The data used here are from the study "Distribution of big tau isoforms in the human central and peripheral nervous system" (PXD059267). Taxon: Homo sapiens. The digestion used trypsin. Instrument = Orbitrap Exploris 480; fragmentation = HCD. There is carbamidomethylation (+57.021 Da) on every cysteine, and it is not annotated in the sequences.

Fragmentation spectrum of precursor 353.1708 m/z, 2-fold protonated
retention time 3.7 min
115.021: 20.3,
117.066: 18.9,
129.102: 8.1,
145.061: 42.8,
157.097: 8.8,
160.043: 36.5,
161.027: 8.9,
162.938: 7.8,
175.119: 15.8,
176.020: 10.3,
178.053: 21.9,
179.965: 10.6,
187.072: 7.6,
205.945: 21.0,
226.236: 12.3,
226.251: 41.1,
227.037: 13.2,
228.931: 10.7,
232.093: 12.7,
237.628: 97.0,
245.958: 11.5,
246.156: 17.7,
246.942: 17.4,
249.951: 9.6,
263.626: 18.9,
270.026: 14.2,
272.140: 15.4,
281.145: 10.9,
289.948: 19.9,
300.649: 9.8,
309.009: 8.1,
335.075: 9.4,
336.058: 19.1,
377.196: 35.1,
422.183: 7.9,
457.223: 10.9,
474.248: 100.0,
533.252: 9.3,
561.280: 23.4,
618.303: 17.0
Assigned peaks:
175.119 → y1+ +R
246.156 → y2+ +A
377.196 → y3+ +M
474.248 → y4+ +P
237.628 → y4++
561.280 → y5+ +S
281.145 → y5++
618.303 → y6+ +G
145.061 → b2+ +SG
232.093 → b3+ +S
457.223 → y4-NH3+
272.140 → y5-H2O++
300.649 → y6-H2O++
117.066 → a2+
Putative IDs: {"SGSPMAR": 0.99}
Bond coverage: 6 of 6 | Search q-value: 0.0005 | Protein: Myelin basic protein (MBP, P02686) | Residues: 297-303 | Order not shown by the fragments: none